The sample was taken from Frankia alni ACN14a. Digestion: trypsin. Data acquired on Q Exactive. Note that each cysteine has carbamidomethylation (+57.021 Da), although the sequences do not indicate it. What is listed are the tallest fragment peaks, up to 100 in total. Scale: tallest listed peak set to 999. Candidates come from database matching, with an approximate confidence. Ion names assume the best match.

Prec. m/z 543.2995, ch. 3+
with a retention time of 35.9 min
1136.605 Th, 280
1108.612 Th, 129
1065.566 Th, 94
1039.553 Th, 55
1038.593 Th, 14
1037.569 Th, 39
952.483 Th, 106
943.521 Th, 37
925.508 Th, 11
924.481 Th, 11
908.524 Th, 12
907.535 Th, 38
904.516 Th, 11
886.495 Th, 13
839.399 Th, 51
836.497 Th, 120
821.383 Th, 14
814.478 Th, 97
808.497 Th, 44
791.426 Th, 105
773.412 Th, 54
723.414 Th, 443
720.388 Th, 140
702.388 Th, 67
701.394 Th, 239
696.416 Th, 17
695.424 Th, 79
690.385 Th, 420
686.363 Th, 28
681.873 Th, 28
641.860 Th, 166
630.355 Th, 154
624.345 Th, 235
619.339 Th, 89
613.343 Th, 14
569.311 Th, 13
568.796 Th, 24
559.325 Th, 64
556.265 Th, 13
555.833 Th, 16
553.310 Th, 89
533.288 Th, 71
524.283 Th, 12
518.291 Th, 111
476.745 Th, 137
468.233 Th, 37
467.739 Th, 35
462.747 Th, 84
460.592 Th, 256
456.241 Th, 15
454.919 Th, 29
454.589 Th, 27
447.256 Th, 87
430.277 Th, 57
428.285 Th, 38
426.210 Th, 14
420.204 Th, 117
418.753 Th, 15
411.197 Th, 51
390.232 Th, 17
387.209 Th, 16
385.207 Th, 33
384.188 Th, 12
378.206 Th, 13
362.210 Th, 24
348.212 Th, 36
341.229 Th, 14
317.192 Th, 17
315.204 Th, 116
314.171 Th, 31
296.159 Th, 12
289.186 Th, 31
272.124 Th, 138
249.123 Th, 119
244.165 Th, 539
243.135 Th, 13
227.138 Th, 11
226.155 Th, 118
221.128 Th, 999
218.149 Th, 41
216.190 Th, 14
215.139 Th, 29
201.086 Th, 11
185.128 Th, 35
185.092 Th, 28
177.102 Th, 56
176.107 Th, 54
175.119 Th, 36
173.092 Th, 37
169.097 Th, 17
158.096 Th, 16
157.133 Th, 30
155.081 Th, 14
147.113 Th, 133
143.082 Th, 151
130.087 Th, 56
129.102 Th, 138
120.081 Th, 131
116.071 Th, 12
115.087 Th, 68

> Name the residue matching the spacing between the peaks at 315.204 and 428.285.
The spacing of 113.081 matches leucine or isoleucine (L/I), whose residue mass is 113.084.

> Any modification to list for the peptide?
Nope.

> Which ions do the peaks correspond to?
221.128 [a2]; 244.165 [y2]; 690.385 [y13^2]; 460.592 [y13^3]; 641.860 [y12^2]; 129.102 [y1-H2O]; 147.113 [y1]; 120.081 [imm(F)]; 249.123 [b2]; 226.155 [y2-H2O]; 315.204 [y3]; 130.087 [y1-NH3]; 428.285 [y4]; 681.873 [y13-NH3^2]; 555.833 [y10^2]; 426.210 [internal-PGDR]; 613.343 [y11^2]; 227.138 [y2-NH3]

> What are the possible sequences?
TFPGDRPTNTLLAPK (0.99)
Further peaks fit a co-eluting peptide: ALRPDAVIATTAGTAAK [z=3] - 185.128 [b2]; 218.149 [y2]; 289.186 [y3]; 341.229 [b3]; 390.232 [y4]; 447.256 [y5]; 518.291 [y6]; 553.310 [b5]; 619.339 [y7]; 624.345 [b6]; 720.388 [y8]; 723.414 [b7]; 791.426 [y9]; 836.497 [b8]; 907.535 [b9]